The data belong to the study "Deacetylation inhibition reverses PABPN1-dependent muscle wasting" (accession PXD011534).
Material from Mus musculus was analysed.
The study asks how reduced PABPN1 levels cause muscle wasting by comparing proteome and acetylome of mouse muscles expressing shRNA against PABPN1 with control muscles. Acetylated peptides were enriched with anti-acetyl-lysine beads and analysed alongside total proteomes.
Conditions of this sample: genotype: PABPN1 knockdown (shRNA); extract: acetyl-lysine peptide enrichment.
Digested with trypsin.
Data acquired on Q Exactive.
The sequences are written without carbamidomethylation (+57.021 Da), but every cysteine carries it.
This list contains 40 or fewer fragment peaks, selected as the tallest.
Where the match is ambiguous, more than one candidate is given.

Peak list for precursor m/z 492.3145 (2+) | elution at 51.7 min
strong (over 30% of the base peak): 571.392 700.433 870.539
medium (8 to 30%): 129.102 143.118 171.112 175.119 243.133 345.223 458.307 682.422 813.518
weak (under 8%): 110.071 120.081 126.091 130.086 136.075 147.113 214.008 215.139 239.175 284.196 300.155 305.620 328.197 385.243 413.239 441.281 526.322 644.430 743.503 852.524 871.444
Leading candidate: IGIEIIK[+42.0106]R (confidence 0.99)
Modifications: acetylation on K7 | Formula: C45H82N12O12 | Theoretical neutral mass: 982.6175 Da | Matched intensity: 90% | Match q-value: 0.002 | Protein: 60 kDa heat shock protein, mitochondrial (Hspd1, P63038) | Location: 463-470 | Taxon: Mus musculus | Measured neutral mass: 982.614 Da | Residues whose order the peaks leave open: none
Peak annotations: {"175.12": "y(1)", "345.22": "y(2)", "458.31": "y(3)", "571.39": "y(4)", "700.43": "y(5)", "813.52": "y(6)", "870.54": "y(7)", "171.11": "b(2)", "284.20": "b(3)", "413.24": "b(4)", "526.32": "b(5)", "328.20": "y(2)-NH3", "441.28": "y(3)-NH3", "682.42": "y(5)-H2O", "852.52": "y(7)-H2O", "143.12": "a(2)", "385.24": "a(4)", "215.14": "IE-CO internal", "243.13": "IE internal", "300.16": "GIE internal", "126.09": "imm(K(ac)-NH3)"}